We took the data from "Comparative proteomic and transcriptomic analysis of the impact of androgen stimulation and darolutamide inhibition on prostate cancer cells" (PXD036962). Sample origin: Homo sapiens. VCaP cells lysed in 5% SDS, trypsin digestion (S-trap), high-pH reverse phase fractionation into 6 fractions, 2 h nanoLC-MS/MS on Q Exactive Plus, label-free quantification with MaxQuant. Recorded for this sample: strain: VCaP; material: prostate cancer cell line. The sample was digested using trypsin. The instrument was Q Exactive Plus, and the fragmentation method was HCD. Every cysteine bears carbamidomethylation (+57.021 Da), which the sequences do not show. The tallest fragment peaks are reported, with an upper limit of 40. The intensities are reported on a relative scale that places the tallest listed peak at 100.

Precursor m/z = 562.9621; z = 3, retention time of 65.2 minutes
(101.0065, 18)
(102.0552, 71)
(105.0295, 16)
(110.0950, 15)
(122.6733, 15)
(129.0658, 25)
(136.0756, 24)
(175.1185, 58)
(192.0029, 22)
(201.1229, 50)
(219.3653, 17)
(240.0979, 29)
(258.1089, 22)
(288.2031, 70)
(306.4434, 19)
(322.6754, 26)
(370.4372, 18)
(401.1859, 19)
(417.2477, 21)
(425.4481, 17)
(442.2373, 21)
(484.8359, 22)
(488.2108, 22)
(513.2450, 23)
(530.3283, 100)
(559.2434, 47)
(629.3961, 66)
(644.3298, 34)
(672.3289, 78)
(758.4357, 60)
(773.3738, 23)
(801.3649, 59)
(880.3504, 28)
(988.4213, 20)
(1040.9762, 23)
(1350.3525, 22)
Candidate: SERDALEQEVIELR
Posterior probability: 99%
Next best: none in contention
Modified residues: none | Theoretical neutral mass: 1685.8584 Da | Mass error: +3.6 ppm | Share of listed intensity explained: 64% | Backbone bonds with an ion: 10 of 13 | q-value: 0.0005 | Organism: Homo sapiens | Neutral mass: 1685.864 Da | Stretches of unproven order: S1-D4
Ion assignments:
(101.0065, 18) ?
(102.0552, 71) imm(E)
(105.0295, 16) ?
(110.0950, 15) ?
(122.6733, 15) ?
(129.0658, 25) ?
(136.0756, 24) ?
(175.1185, 58) y1
(192.0029, 22) ?
(201.1229, 50) ?
(219.3653, 17) ?
(240.0979, 29) EQ-H2O internal
(258.1089, 22) EQ internal
(288.2031, 70) y2
(306.4434, 19) ?
(322.6754, 26) ?
(370.4372, 18) ?
(401.1859, 19) b7++
(417.2477, 21) y3
(425.4481, 17) ?
(442.2373, 21) ?
(484.8359, 22) ?
(488.2108, 22) b4
(513.2450, 23) ?
(530.3283, 100) y4
(559.2434, 47) b5
(629.3961, 66) y5
(644.3298, 34) a6
(672.3289, 78) b6
(758.4357, 60) y6
(773.3738, 23) a7
(801.3649, 59) b7
(880.3504, 28) ?
(988.4213, 20) ?
(1040.9762, 23) ?
(1350.3525, 22) ?